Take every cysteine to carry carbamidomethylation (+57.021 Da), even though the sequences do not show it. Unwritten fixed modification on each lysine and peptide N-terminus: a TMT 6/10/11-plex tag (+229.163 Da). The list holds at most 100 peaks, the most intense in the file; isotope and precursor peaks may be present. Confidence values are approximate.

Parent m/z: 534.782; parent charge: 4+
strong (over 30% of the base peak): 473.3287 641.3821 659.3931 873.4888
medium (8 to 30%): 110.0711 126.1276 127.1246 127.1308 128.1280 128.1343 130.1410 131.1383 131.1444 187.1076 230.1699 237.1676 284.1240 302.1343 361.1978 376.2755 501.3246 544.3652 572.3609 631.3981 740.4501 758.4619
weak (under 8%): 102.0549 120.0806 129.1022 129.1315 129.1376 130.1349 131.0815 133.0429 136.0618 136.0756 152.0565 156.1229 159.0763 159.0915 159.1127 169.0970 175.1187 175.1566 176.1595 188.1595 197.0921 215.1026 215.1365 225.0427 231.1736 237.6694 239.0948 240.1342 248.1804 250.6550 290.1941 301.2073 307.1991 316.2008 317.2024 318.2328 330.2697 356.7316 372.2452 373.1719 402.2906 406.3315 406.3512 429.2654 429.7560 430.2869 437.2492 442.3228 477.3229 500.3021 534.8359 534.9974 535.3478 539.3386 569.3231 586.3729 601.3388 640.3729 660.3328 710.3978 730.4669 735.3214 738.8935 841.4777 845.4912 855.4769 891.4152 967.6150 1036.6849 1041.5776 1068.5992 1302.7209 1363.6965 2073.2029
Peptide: AQACLDKGVCVDWR - probable, 90%
Mods: only the fixed ones; Elemental formula: C86[13C]8H152N24[15N]2O26S2; Matched intensity: 26%; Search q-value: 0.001; Taxon: Homo sapiens; Measured neutral mass: 2135.099 Da; Stretches of unproven order: D6-K7, C10-D12
Fragment assignments: y1 = 175.1187, y2 = 361.1978, y5 = 735.3214, y7 = 891.4152, y9 = 1363.6965, y10(2+) = 738.8935, b1 = 301.2073, b2 = 429.2654, b3 = 500.3021, b4 = 660.3328, b8 = 1302.7209, Imm-C(cam) = 133.0429, Imm-W = 159.0915, whole tag = 230.1699, tag reporter = 126.1276, tag reporter = 127.1246, tag reporter = 127.1308, tag reporter = 128.1280, tag reporter = 128.1343, tag reporter = 129.1315, tag reporter = 129.1376, tag reporter = 130.1349, tag reporter = 130.1410, tag reporter = 131.1383, tag reporter = 131.1444, whole tag isotope = 231.1736

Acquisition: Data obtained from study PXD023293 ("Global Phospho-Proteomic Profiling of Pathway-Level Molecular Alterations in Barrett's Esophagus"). The material is from Homo sapiens. Pilot study mapping proteome and phosphoproteome changes in Barrett's esophagus lesions versus paired adjacent normal squamous tissue and biopsies from non-Barrett's patients. Two cohorts of ten biopsies each (discovery, deeply fractionated; validation, shallow) were TMT-multiplexed, with phosphopeptide enrichment. The sample: material: esophageal biopsy; multiplexed: Barrett's esophagus, paired adjacent normal and non-Barrett's control biopsies. For digestion, trypsin was used. The instrument was Q Exactive HF-X. These are deconvoluted peaks, so an ion of higher charge, the precursor included, can appear at its 1+ m/z.